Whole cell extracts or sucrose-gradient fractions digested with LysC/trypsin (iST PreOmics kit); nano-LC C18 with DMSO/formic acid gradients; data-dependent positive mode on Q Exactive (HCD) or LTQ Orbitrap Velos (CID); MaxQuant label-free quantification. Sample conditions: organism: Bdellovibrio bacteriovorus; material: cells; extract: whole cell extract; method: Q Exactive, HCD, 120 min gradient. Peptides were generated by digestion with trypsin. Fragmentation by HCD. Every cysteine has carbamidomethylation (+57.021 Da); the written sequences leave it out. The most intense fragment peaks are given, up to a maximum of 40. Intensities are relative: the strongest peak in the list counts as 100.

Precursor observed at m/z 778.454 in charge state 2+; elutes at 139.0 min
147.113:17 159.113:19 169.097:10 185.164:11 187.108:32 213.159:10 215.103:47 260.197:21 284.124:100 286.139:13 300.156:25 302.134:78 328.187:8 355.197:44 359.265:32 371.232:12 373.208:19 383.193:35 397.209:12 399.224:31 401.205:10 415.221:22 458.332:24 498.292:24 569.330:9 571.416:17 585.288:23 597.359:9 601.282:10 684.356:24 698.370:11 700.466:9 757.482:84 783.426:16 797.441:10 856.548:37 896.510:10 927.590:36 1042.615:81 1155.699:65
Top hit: VDSVLDAVGELVVLK
Posterior probability: 99%
Modifications: none; Share of listed intensity explained: 78%; Bonds covered: 13 of 14; Measured neutral mass: 1554.893 Da
Explained peaks: 147.11 (y1), 185.16 (int(VL-CO)), 187.11 (a2), 213.16 (int(VL)), 215.10 (b2), 260.20 (y2), 284.12 (b3-H2O), 286.14 (int(DAV)), 300.16 (int(LDA)), 302.13 (b3), 328.19 (int(VLD)), 359.27 (y3), 373.21 (a4), 383.19 (b4-H2O), 399.22 (int(VLDA)), 401.21 (b4), 415.22 (int(DSVL)), 458.33 (y4), 571.42 (y5), 700.47 (y6), 757.48 (y7), 856.55 (y8), 927.59 (y9), 1042.62 (y10), 1155.70 (y11)